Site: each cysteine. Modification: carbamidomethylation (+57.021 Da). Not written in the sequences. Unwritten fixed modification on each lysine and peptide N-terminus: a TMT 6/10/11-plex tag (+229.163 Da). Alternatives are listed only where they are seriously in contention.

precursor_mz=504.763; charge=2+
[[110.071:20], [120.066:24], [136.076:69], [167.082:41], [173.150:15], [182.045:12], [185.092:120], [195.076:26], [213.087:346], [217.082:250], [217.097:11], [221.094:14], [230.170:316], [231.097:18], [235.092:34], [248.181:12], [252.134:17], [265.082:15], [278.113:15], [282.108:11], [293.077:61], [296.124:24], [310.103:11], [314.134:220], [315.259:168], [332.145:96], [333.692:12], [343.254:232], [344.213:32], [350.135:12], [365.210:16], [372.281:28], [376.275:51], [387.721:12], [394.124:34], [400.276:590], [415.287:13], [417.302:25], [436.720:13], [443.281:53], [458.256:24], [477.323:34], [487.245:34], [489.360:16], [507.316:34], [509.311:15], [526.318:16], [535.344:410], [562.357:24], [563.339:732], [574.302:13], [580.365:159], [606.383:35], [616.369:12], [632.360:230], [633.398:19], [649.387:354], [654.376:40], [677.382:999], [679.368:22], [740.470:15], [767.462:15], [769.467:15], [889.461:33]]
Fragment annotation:
b4: 677.382
b3: 563.339
b2: 400.276
a3: 535.344
a4: 649.387
internal PD: 213.087
cleaved tag: 230.170
y2-H2O: 217.082
b1: 343.254
y3-H2O: 314.134
a1: 315.259
internal PD-CO: 185.092
y3: 332.145
imm(Y): 136.076
y2: 235.092
b6: 889.461
a2: 372.281
y1: 120.066
internal YN: 278.113
Match: IGYNPDT
Certainty: 98%
Other possibilities: none close
PTMs: only the fixed ones
Monoisotopic mass: 1007.5127 Da
Share of listed intensity explained: 79%
Bond coverage: 6 of 6
Protein: Elongation factor 1-alpha 1 (Eef1a1, P10126)
Position in protein: 181-187
Taxon: Mus musculus
Cleavage: one end was not made by the enzyme

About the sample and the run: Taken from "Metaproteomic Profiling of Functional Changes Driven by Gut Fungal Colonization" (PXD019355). The specimen is from Mus musculus. Peptides were generated by digestion with trypsin. Fragment spectra were generated by HCD and measured on Orbitrap Fusion Lumos.